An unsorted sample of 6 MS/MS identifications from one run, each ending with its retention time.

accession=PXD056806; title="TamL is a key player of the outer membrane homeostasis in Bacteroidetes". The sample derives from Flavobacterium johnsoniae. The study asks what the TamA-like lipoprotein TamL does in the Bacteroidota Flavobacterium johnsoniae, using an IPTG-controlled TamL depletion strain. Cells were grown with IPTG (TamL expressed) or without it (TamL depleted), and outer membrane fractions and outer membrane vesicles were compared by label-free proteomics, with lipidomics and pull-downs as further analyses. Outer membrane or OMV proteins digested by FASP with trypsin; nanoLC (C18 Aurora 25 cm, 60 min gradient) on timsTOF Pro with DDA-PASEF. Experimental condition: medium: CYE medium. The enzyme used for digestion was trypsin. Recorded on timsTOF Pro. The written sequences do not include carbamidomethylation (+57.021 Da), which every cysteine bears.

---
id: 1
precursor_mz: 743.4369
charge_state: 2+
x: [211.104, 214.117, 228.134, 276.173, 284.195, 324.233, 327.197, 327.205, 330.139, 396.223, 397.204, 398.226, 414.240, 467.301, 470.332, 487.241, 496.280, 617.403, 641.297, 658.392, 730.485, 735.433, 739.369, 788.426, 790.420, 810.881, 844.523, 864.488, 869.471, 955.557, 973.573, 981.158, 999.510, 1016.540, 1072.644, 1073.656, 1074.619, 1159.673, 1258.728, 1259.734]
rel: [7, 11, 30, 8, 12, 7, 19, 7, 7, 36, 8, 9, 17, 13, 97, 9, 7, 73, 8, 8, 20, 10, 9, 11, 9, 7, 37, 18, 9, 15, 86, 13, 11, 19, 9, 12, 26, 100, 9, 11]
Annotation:
- 211.104: b2-NH3
- 214.117: int NV
- 228.134: b2
- 327.205: b3
- 396.223: b4-H2O
- 397.204: b4-NH3
- 414.240: b4
- 470.332: y4
- 496.280: b5-NH3
- 617.403: y5
- 730.485: y6
- 739.369: b7-NH3
- 844.523: y7
- 869.471: b8
- 955.557: y8-H2O
- 973.573: y8
- 999.510: b9-NH3
- 1016.540: b9
- 1072.644: y9
- 1073.656: y9 iso1
- 1159.673: y10
- 1258.728: y11
- 1259.734: y11 iso1
Potential peptides: {"INVSVENIFPLIK": "near certain, 99%"}
RT (min): 80.1

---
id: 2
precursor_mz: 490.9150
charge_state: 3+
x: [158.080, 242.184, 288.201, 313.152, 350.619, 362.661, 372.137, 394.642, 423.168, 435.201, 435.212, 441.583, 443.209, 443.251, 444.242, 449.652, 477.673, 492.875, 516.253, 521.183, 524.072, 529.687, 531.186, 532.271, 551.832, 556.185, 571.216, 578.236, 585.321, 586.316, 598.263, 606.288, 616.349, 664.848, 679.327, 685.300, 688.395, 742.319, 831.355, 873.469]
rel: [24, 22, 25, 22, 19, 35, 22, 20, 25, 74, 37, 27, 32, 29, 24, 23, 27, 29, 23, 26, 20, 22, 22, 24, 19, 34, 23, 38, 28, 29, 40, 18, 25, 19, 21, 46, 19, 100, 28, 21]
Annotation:
- 242.184: b2
- 362.661: y6-H2O 2+
- 435.201: y3
- 598.263: y4
- 679.327: y12 2+
- 685.300: y5
- 742.319: y6
- 873.469: b9
Potential peptides: {"IKIDTASGSYMER": "near certain, 99%"}
RT (min): 34.4

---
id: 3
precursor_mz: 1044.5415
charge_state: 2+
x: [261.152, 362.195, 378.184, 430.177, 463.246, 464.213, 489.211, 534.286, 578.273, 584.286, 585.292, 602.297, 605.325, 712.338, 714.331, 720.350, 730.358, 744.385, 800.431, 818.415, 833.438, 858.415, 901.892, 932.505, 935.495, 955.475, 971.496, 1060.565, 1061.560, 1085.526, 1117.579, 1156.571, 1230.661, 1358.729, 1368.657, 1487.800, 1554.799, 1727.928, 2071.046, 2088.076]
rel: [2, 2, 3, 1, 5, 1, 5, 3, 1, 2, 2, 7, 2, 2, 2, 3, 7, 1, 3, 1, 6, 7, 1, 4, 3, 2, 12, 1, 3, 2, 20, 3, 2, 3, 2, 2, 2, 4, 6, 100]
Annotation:
- 261.152: y2
- 463.246: y4
- 489.211: b5
- 534.286: y5
- 584.286: b6-H2O
- 602.297: b6
- 605.325: y6
- 712.338: b7-H2O
- 720.350: y7
- 730.358: b7
- 800.431: y16 2+
- 833.438: y8
- 858.415: b8
- 932.505: y9
- 935.495: y19 2+
- 971.496: b9
- 1060.565: y11
- 1085.526: b11
- 1117.579: y12
- 1156.571: b12
- 1230.661: y13
- 1358.729: y14
- 1554.799: b16
- 1727.928: y17
- 2088.076: p
Potential peptides: {"MSAAQLQQIGGAVLDAATTNK": "near certain, 99%"}
RT (min): 76.8

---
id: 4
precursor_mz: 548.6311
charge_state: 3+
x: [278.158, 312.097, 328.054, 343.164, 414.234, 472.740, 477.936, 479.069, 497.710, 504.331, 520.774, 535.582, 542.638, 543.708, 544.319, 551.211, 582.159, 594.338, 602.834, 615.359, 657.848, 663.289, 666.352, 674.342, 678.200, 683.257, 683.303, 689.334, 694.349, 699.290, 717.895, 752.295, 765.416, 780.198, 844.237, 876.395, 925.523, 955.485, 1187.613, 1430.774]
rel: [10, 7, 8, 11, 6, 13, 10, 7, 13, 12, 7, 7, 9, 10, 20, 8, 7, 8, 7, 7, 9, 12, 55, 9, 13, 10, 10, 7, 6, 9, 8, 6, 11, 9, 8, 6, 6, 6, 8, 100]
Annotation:
- 278.158: y2
- 343.164: int DNI
- 520.774: b10 2+
- 542.638: p-H2O 3+
- 544.319: y9 2+
- 657.848: y11-NH3 2+
- 666.352: y11 2+
- 765.416: y13 2+
- 925.523: b9
- 1430.774: y12
Potential peptides: {"GGVVEDIRVDNIVMK": "near certain, 99%"}
RT (min): 63.2

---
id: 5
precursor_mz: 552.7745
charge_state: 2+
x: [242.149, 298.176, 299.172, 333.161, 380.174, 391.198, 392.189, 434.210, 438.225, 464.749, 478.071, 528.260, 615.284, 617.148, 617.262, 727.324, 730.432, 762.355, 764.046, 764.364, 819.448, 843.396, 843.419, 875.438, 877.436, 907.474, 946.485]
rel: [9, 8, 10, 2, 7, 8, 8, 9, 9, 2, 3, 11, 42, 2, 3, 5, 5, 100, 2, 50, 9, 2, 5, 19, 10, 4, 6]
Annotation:
- 242.149: int GAI
- 391.198: y3
- 438.225: y7 2+
- 528.260: y4
- 615.284: y5
- 762.355: y6
- 843.396: b8
- 875.438: y7
- 946.485: y8
Potential peptides: {"TGAIFSHESR": "near certain, 99%"}
RT (min): 14.9

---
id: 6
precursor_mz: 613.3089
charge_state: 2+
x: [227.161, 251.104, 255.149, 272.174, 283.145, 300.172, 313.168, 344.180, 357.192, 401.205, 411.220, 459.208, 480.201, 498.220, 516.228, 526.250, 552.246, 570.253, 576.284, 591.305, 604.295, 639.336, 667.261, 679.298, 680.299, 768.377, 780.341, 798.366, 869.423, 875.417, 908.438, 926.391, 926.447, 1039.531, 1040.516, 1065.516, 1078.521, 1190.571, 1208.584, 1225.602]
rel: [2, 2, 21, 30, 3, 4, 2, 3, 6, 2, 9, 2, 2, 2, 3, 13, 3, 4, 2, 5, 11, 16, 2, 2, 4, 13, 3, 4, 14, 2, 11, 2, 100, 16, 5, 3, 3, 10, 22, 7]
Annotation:
- 272.174: a2
- 300.172: b2
- 344.180: int TEL
- 357.192: b3
- 401.205: int LGTE
- 411.220: y3
- 459.208: int TELD
- 526.250: y4
- 639.336: y5
- 768.377: y6
- 869.423: y7
- 908.438: y8-H2O
- 926.447: y8
- 1039.531: y9
- 1225.602: p
Potential peptides: {"WLGTELDYTK": "near certain, 99%"}
RT (min): 58.6